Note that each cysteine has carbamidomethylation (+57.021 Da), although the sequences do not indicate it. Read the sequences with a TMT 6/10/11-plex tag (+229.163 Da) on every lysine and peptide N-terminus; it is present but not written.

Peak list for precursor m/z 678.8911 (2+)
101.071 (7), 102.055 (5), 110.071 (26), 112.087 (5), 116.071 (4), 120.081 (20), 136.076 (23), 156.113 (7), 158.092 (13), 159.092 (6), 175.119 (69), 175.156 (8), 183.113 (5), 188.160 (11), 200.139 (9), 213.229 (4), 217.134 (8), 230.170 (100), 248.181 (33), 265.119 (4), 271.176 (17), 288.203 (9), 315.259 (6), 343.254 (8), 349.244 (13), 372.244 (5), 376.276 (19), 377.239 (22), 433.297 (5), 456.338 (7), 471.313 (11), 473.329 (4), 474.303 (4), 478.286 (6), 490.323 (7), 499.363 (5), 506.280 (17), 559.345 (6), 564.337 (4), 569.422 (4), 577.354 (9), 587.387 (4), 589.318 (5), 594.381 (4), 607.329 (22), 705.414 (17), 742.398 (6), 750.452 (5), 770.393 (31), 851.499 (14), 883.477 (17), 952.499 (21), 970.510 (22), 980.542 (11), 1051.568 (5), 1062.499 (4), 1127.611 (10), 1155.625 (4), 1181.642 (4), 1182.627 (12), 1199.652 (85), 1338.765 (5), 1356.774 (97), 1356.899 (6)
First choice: FETYLSVLR
ID confidence: 0.99
Other possibilities: none close
Calculated monoisotopic mass: 1355.7652 Da
Precursor mass error: +1.8 ppm
Bond coverage: 8 of 8
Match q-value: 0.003
Species: Homo sapiens
Neutral mass: 1355.768 Da
Fragment ions:
ion	m/z
immonium E	102.055
immonium R-NH3	112.087
immonium F	120.081
immonium Y	136.076
y1-NH3	158.092
y1	175.119
intact tag	230.170
y2-NH3	271.176
y2	288.203
a1	349.244
b1	377.239
y4	474.303
a2	478.286
b2	506.280
y5	587.387
b3-H2O	589.318
b3	607.329
a4	742.398
y6	750.452
b4	770.393
y7	851.499
b5	883.477
b6-H2O	952.499
b6	970.510
y8	980.542
b7-H2O	1051.568
precursor	1356.774

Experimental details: Organism of origin: Homo sapiens. Enzyme used for proteolysis: trypsin. The data come from Q Exactive HF-X. Fragment m/z values are singly charged equivalents where a charge could be assigned, and as recorded otherwise.